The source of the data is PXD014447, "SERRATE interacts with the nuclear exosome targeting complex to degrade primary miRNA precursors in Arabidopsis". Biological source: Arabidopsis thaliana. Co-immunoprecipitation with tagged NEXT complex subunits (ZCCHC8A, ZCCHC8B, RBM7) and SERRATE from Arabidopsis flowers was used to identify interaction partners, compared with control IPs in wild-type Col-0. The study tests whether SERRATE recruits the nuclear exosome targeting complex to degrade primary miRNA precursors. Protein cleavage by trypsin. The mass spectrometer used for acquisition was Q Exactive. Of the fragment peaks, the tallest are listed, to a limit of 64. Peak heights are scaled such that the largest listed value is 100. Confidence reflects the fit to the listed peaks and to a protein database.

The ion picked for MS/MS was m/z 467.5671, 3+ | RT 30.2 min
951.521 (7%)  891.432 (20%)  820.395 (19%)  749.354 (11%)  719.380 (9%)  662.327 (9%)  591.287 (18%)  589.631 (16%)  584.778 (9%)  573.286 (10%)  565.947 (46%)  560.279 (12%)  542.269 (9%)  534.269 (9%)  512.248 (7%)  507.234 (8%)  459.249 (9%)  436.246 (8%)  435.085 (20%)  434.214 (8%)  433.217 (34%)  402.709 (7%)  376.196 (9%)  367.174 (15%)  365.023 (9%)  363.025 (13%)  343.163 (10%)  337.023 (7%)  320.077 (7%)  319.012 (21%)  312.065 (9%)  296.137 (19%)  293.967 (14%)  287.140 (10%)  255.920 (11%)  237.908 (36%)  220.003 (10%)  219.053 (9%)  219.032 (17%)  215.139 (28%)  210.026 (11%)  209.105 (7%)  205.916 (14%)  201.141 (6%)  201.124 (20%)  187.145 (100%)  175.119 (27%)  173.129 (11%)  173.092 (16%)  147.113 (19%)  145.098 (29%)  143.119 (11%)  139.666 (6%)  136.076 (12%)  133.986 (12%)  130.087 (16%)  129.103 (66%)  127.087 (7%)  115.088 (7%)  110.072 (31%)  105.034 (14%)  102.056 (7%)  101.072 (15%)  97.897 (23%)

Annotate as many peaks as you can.
175.119 -> y(1) | 376.196 -> y(3) | 433.217 -> y(4) | 534.269 -> y(5) | 591.287 -> y(6) | 662.327 -> y(7) | 749.354 -> y(8) | 820.395 -> y(9) | 891.432 -> y(10) | 215.139 -> b(2) | 434.214 -> b(10)++ | 287.140 -> y(6)-H2O++ | 584.778 -> y(13)-H2O++ | 187.145 -> a(2) | 296.137 -> int ASH | 367.174 -> int ASHA | 110.072 -> immonium H

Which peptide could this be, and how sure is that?
TLASHAASAGTGSNR
Probability: 0.99

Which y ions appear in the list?
y1, y3, y4, y5, y6, y7, y8, y9 and y10.